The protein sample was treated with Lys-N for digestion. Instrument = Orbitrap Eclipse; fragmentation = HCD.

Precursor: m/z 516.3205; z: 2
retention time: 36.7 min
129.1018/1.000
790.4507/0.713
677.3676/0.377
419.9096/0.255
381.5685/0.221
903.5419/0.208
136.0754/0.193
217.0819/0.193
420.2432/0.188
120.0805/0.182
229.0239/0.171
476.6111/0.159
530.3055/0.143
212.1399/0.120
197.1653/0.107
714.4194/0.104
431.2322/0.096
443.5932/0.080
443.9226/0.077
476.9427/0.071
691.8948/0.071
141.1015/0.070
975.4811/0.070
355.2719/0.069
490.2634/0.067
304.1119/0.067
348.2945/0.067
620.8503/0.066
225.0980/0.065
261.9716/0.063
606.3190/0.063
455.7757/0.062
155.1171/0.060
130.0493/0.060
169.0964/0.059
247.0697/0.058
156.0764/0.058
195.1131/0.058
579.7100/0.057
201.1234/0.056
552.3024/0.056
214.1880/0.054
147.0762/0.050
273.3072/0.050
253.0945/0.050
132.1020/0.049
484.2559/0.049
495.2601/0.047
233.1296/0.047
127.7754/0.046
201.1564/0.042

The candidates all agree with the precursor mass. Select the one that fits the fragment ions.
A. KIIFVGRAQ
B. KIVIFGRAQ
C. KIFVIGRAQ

(A)

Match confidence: confident, 99%
Marked peaks:
mz,ion
120.0805,imm F
130.0493,y1-NH3
147.0762,y1
214.1880,a2
355.2719,b3
431.2322,y4
530.3055,y5
677.3676,y6
790.4507,y7
903.5419,y8